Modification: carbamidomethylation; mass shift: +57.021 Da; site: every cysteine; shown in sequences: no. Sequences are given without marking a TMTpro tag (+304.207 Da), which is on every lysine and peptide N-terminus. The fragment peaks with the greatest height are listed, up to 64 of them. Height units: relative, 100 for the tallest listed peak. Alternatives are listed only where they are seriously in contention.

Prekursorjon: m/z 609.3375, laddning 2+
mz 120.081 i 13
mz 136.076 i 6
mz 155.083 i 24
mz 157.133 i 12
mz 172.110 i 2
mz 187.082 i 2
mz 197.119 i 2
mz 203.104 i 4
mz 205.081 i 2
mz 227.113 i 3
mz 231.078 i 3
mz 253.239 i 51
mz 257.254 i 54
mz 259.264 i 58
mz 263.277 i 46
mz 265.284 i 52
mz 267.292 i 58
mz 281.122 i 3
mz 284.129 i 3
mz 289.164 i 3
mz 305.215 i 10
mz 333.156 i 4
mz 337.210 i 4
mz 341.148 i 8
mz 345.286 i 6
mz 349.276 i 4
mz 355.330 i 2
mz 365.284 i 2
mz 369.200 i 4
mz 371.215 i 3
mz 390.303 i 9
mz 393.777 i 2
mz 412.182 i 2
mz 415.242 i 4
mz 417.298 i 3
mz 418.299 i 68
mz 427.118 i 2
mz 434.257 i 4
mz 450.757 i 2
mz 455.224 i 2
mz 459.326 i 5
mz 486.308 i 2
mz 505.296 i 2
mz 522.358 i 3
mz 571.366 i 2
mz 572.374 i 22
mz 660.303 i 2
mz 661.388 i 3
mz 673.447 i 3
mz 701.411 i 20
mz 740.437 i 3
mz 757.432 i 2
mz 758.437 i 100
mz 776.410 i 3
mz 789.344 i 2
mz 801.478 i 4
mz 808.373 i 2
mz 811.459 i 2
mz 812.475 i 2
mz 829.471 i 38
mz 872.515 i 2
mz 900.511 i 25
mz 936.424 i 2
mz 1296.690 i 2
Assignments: 205.081 [y2], 305.215 [whole tag], 341.148 [int(PGEG)], 390.303 [a1], 412.182 [int(PGEGA)], 418.299 [b1], 572.374 [b3], 701.411 [b4], 740.437 [b5-H2O], 758.437 [b5], 801.478 [a6], 811.459 [b6-H2O], 829.471 [b6], 872.515 [a7], 900.511 [b7]
Candidate sequences:
* LPGEGAALAD (99%)
Mods: only the fixed ones
Calculated mass: 1216.6624 Da
Error: -1.6 ppm
Intensity explained: 40%
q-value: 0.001
Neutral mass: 1216.660 Da
Cleavage: one end was not made by the enzyme
Order not shown by the fragments: P2-G3, A9-D10

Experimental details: Species of origin: Cricetulus griseus. Experimental condition: run type: fraction series; strain: CHO-K1 GS; material: cells; extract: tryptic peptides, high pH reversed-phase fraction; fraction: fraction 1. The digestion used trypsin. MS/MS acquired on timsTOF Pro.